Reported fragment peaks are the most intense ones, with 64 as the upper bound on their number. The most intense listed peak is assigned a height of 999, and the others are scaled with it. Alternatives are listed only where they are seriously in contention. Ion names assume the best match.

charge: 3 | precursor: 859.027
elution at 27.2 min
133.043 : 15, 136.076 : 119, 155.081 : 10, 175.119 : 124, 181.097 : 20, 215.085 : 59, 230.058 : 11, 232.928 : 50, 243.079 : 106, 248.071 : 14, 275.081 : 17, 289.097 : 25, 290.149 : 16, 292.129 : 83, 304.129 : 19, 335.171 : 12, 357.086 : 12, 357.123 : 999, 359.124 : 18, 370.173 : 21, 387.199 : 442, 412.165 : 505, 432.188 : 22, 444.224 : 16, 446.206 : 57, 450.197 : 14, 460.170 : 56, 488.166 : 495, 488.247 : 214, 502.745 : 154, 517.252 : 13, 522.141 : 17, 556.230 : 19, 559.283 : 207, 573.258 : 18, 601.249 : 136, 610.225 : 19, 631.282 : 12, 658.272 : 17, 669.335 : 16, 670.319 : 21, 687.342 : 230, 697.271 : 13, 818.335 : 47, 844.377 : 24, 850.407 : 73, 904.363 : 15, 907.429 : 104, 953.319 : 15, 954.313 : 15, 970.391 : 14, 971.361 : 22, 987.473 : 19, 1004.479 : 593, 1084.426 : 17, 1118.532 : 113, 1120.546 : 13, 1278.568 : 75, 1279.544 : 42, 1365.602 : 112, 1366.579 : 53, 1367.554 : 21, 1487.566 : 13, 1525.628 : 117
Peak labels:
- y1, 175.119
- y2, 290.149
- y3, 387.199
- y4, 488.247
- y5, 559.283
- y6, 687.342
- y7, 850.407
- y8, 907.429
- y9, 1004.479
- y9^2+, 502.745
- y10, 1118.532
- y11, 1278.568
- y12, 1365.602
- y13, 1525.628
- b2, 243.079
- b3, 357.123
- b4, 488.166
- b5, 601.249
- b6, 658.272
- y3-NH3, 370.173
- y6-H2O, 669.335
- y6-NH3, 670.319
- y6-H2O^2+, 335.171
- y14-H2O^2+, 818.335
- b8-H2O, 904.363
- a2, 215.085
- a4, 460.170
- a5, 573.258
- internal PG, 155.081
- internal C[+57.0215]S-H2O, 230.058
- internal C[+57.0215]S, 248.071
- internal C[+57.0215]N, 275.081
- internal QC[+57.0215], 289.097
- internal YQ, 292.129
- internal NPGY, 432.188
- internal PGYQ, 446.206
- internal GTYQ, 450.197
- immonium C(cam), 133.043
- immonium Y, 136.076
Top candidate: C[+39.9949]VNMIGTYQC[+57.0215]SC[+57.0215]NPGYQATPDR 75% or something else 25%

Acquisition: Origin (species): Homo sapiens. The study maps O-glucosylation of EGF repeats on fibrillin-1, fibrillin-2 and LTBP1 by the O-glucosyltransferases POGLUT2 and POGLUT3. Endogenous FBN1 immunoprecipitated from primary dermal fibroblast medium and recombinant protein fragments expressed in wild-type or POGLUT2/3 double-knockout HEK293T cells were digested and analysed by LC-MS/MS to find and quantify modified peptides. Recorded for this sample: strain: HEK293T; material: recombinant protein purified from conditioned medium; genotype: wild type; protein: FBN2 N-terminal fragment. Digestion protease: trypsin. The spectra come from Q Exactive, and fragmentation was by HCD.